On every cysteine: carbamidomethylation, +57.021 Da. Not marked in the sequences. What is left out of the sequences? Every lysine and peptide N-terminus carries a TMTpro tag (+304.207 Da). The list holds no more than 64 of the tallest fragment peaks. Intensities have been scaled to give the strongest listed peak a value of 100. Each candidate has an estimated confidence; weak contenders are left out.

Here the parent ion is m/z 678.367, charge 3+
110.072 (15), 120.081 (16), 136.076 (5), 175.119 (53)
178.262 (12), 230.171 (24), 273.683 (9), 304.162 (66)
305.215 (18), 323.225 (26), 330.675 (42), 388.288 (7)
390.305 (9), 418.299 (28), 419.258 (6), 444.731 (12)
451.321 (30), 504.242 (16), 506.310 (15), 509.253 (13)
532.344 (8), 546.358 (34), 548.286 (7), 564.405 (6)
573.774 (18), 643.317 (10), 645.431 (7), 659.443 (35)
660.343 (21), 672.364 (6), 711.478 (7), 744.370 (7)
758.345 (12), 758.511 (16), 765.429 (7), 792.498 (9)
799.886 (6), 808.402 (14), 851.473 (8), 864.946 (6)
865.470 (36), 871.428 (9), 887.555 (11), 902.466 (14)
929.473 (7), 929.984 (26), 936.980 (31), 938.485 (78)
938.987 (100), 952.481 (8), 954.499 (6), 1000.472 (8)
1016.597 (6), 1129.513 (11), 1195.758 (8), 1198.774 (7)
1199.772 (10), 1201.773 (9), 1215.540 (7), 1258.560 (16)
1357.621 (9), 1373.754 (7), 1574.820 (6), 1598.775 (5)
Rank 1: IQLVEEELDRAQ(deam)ER
ID confidence: very high
Also possible: none
PTMs: deamidation on Q12; Monoisotopic mass: 2032.0761 Da; Explained intensity: 53%; Bonds covered: 11 of 13
Ions assigned:
110.072 (15) "unassigned", 120.081 (16) "unassigned", 136.076 (5) "unassigned", 175.119 (53) "y1"
178.262 (12) "unassigned", 230.171 (24) "unassigned", 273.683 (9) "unassigned", 304.162 (66) "y2"
305.215 (18) "intact tag", 323.225 (26) "unassigned", 330.675 (42) "y5^2", 388.288 (7) "unassigned"
390.305 (9) "a1", 418.299 (28) "b1", 419.258 (6) "unassigned", 444.731 (12) "y7^2"
451.321 (30) "unassigned", 504.242 (16) "y4", 506.310 (15) "unassigned", 509.253 (13) "y8^2"
532.344 (8) "unassigned", 546.358 (34) "b2", 548.286 (7) "unassigned", 564.405 (6) "unassigned"
573.774 (18) "y9^2", 643.317 (10) "y5-NH3", 645.431 (7) "unassigned", 659.443 (35) "b3"
660.343 (21) "y5", 672.364 (6) "precursor-H2O^3", 711.478 (7) "unassigned", 744.370 (7) "y12^2"
758.345 (12) "y6-NH3", 758.511 (16) "b4", 765.429 (7) "b10^2", 792.498 (9) "unassigned"
799.886 (6) "y13-NH3^2", 808.402 (14) "y13^2", 851.473 (8) "unassigned", 864.946 (6) "unassigned"
865.470 (36) "b12^2", 871.428 (9) "y7-NH3", 887.555 (11) "b5", 902.466 (14) "unassigned"
929.473 (7) "unassigned", 929.984 (26) "b13^2", 936.980 (31) "unassigned", 938.485 (78) "unassigned"
938.987 (100) "unassigned", 952.481 (8) "unassigned", 954.499 (6) "unassigned", 1000.472 (8) "y8-NH3"
1016.597 (6) "b6", 1129.513 (11) "y9-NH3", 1195.758 (8) "unassigned", 1198.774 (7) "unassigned"
1199.772 (10) "unassigned", 1201.773 (9) "unassigned", 1215.540 (7) "unassigned", 1258.560 (16) "y10-NH3"
1357.621 (9) "y11-NH3", 1373.754 (7) "b9", 1574.820 (6) "unassigned", 1598.775 (5) "y13-NH3"

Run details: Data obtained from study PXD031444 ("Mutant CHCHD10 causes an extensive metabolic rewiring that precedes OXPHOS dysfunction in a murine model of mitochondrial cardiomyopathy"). Sample organism: Mus musculus. Sample details: material: heart. The sample was digested using trypsin. The instrument in this experiment was Orbitrap Fusion Lumos; ions were fragmented by HCD.